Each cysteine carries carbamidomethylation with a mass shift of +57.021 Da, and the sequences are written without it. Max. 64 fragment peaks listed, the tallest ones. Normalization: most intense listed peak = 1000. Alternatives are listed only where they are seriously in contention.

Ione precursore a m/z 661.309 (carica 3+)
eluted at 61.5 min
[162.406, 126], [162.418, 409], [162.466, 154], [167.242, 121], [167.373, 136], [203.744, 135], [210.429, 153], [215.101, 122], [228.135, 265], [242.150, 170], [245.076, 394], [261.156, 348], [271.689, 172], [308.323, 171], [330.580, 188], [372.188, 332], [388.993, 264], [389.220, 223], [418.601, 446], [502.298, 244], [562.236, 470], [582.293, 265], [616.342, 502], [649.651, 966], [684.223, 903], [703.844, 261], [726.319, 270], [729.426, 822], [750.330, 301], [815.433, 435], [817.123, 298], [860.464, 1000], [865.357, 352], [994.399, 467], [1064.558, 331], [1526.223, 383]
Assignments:
mz,ion
261.156,y2
502.298,y4
616.342,y5
729.426,y6
860.464,y7
750.330,b6
865.357,b7
994.399,b8
372.188,y3-NH3
Match: M(ox)SMREVDEQMLNIQNK (confidence 50%) / MSM(ox)REVDEQMLNIQNK (confidence 50%)
The peaks do not settle the modification site.
Measured neutral mass: 1980.905 Da

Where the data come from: Organism of origin: Carassius carassius. Experimental condition: material: brain; extract: phosphopeptides (TiO2 enrichment). Peptides were produced with trypsin as the protease. MS instrument: Q Exactive.